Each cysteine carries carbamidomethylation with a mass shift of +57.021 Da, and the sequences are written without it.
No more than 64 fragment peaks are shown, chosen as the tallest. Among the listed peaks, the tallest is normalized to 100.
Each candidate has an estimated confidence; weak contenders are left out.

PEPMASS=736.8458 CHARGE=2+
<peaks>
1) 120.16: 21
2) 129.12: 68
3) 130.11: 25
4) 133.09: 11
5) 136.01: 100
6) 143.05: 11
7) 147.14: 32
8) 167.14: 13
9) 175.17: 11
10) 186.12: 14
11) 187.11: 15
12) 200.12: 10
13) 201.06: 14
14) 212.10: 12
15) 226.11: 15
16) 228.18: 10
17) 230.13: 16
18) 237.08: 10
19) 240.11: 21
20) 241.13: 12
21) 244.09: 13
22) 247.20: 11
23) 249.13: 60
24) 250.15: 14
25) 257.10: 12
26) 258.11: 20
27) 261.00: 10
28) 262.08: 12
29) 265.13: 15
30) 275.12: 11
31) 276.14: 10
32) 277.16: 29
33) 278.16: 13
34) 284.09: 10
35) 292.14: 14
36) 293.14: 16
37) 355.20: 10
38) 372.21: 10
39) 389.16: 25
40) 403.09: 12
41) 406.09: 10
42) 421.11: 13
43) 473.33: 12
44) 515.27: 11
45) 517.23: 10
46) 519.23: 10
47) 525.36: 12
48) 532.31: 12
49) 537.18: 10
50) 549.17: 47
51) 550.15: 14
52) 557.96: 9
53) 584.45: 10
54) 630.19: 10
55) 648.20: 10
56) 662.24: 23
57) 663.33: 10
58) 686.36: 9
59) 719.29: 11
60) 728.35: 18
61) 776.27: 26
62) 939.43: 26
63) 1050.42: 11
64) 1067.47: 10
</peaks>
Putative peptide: IYEQYNICNQK - 99%
Calculated monoisotopic mass: 1471.6766 Da
Precursor mass error: +0.3 ppm
Bonds covered: 9 of 10
Order not shown by the fragments: I1-Y2
Peak identities:
<peaks>
1) 120.16: 21 <?>
2) 129.12: 68 <y1-H2O+>
3) 130.11: 25 <?>
4) 133.09: 11 <?>
5) 136.01: 100 <Y immonium>
6) 143.05: 11 <?>
7) 147.14: 32 <y1+>
8) 167.14: 13 <?>
9) 175.17: 11 <?>
10) 186.12: 14 <?>
11) 187.11: 15 <?>
12) 200.12: 10 <?>
13) 201.06: 14 <?>
14) 212.10: 12 <?>
15) 226.11: 15 <?>
16) 228.18: 10 <?>
17) 230.13: 16 <?>
18) 237.08: 10 <?>
19) 240.11: 21 <?>
20) 241.13: 12 <?>
21) 244.09: 13 <?>
22) 247.20: 11 <?>
23) 249.13: 60 <a2+>
24) 250.15: 14 <?>
25) 257.10: 12 <y2-H2O+>
26) 258.11: 20 <y2-NH3+>
27) 261.00: 10 <?>
28) 262.08: 12 <?>
29) 265.13: 15 <?>
30) 275.12: 11 <y2+>
31) 276.14: 10 <?>
32) 277.16: 29 <b2+>
33) 278.16: 13 <?>
34) 284.09: 10 <?>
35) 292.14: 14 <?>
36) 293.14: 16 <?>
37) 355.20: 10 <?>
38) 372.21: 10 <?>
39) 389.16: 25 <y3+>
40) 403.09: 12 <?>
41) 406.09: 10 <b3+>
42) 421.11: 13 <?>
43) 473.33: 12 <?>
44) 515.27: 11 <?>
45) 517.23: 10 <b4-NH3+>
46) 519.23: 10 <?>
47) 525.36: 12 <?>
48) 532.31: 12 <?>
49) 537.18: 10 <?>
50) 549.17: 47 <y4+>
51) 550.15: 14 <y4+ iso1>
52) 557.96: 9 <?>
53) 584.45: 10 <?>
54) 630.19: 10 <?>
55) 648.20: 10 <?>
56) 662.24: 23 <y5+>
57) 663.33: 10 <y5+ iso1>
58) 686.36: 9 <?>
59) 719.29: 11 <?>
60) 728.35: 18 <?>
61) 776.27: 26 <y6+>
62) 939.43: 26 <y7+>
63) 1050.42: 11 <y8-NH3+>
64) 1067.47: 10 <y8+>
</peaks>

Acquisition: Organism of origin: Plasmodium berghei anka. Fragment m/z values are accurate only to about 0.5.